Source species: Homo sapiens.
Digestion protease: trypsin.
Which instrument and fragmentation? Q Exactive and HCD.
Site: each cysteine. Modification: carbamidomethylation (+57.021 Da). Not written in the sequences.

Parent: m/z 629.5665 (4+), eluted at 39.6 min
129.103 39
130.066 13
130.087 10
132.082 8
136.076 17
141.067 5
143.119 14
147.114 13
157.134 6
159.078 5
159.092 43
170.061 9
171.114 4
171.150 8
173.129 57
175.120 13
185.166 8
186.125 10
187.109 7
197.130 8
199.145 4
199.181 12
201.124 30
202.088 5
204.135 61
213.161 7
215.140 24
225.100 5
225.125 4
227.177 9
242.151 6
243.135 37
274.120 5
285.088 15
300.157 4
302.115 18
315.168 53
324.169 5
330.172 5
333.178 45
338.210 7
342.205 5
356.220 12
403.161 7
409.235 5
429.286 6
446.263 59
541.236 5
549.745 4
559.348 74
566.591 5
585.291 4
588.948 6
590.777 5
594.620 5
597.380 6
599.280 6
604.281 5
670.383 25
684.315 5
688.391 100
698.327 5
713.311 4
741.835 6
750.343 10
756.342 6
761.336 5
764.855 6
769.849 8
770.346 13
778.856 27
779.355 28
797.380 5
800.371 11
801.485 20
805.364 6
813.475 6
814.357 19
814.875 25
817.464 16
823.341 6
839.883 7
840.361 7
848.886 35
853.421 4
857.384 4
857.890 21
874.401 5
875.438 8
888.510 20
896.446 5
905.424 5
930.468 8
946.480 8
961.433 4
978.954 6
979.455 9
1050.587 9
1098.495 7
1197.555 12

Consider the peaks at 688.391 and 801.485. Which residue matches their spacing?
The difference is 113.094, which corresponds to leucine or isoleucine (L/I), residue mass 113.084.

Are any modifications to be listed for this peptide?
Yes, report deamidation on N2.

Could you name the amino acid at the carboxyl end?
The residue is lysine (K).

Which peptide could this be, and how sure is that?
WN(deam)TEDKVSHVSTGGGASLELLEGK
Reliability: secure, 98%

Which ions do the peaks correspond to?
- y_1, 147.114
- y_2, 204.135
- y_3, 333.178
- y_4, 446.263
- y_5, 559.348
- y_6, 688.391
- y_7, 801.485
- y_8, 888.510
- b_2, 302.115
- b_3, 403.161
- b_7, 874.401
- b_8, 961.433
- b_9, 1098.495
- b_9²⁺, 549.745
- b_10, 1197.555
- b_10²⁺, 599.280
- b_14²⁺, 750.343
- b_15²⁺, 778.856
- b_17²⁺, 857.890
- b_19²⁺, 978.954
- y_1-H2O, 129.103
- y_1-NH3, 130.087
- y_2-H2O, 186.125
- y_2-NH3, 187.109
- y_3-H2O, 315.168
- y_6-H2O, 670.383
- b_2-NH3, 285.088
- b_9-NH3²⁺, 541.236
- b_10-NH3²⁺, 590.777
- b_12-H2O²⁺, 684.315
- b_13-NH3²⁺, 713.311
- b_14-NH3²⁺, 741.835
- b_15-H2O²⁺, 769.849
- b_15-NH3²⁺, 770.346
- b_16-H2O²⁺, 805.364
- b_17-H2O²⁺, 848.886
- b_18-H2O²⁺, 905.424
- a_2, 274.120
- int. TG-H2O, 141.067
- int. TG, 159.078
- int. SL-CO, 173.129
- int. LL-CO, 199.181
- int. SL, 201.124
- int. LE-CO, 215.140
- int. SH, 225.100
- int. LE-H2O, 225.125
- int. LL, 227.177
- int. LE, 243.135
- int. LEG, 300.157
- int. VSH, 324.169
- int. LEL-H2O, 338.210
- int. LEL, 356.220
- immonium W, 159.092
- b_15²⁺ 13C, 779.355
- b_19²⁺ 13C, 979.455

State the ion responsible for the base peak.
m/z 688.391 is identified as y_6, representing the last 6 residues (ELLEGK), charge 1+.